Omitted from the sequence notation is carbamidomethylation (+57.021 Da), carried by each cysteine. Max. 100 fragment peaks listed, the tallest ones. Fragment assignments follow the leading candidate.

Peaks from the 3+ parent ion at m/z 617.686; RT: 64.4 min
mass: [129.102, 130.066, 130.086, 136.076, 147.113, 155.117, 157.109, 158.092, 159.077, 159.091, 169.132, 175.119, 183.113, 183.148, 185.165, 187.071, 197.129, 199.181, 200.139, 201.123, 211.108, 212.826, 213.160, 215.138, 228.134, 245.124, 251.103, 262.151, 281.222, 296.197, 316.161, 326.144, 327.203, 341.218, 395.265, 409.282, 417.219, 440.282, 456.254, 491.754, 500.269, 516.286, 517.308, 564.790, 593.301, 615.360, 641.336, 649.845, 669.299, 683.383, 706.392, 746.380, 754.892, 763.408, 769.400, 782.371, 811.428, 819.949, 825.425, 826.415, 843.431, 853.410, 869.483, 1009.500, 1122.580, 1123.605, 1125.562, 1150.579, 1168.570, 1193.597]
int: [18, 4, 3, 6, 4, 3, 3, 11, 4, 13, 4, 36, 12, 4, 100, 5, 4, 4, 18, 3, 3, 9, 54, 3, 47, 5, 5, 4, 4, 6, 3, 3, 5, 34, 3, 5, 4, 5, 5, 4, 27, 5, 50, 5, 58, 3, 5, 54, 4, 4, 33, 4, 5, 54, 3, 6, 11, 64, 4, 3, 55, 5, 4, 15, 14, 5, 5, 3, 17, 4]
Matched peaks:
175.119: y1
262.151: y2
517.308: y5
746.380: y8
843.431: y9
500.269: y10++
564.790: y11++
593.301: y12++
649.845: y13++
706.392: y14++
763.408: y15++
819.949: y16++
869.483: y17++
213.160: b2
440.282: b4
157.109: y1-H2O
158.092: y1-NH3
245.124: y2-NH3
316.161: y3-NH3
825.425: y9-H2O
491.754: y10-NH3++
1168.570: y12-NH3
641.336: y13-NH3++
754.892: y15-NH3++
185.165: a2
159.077: int(AS)
187.071: int(GE)
200.139: int(IN-CO)
228.134: int(IN)
327.203: int(VIN)
341.218: int(INL)
456.254: int(IGER)
Leading candidate: LVINLIGERPGGDALASR (very strong, 99%)
Chemical formula: C80H139N25O25
Explained intensity: 78%
Bond coverage: 13 of 17
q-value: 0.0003
From protein: Ethanolamine ammonia-lyase light chain /Ethanolamine ammonia-lyase heavy chain (SAMN04488557_0217, A0A1I7MU00)
Residues: 634-651
Order not fixed by the main ion series: G11-D13, A14-A16

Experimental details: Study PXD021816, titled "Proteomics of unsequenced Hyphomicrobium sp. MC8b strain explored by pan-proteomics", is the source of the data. The biological source of the sample is Hyphomicrobium sp. MC8b. Proteins were cut into peptides with trypsin. The experiment used Q Exactive HF as its mass spectrometer.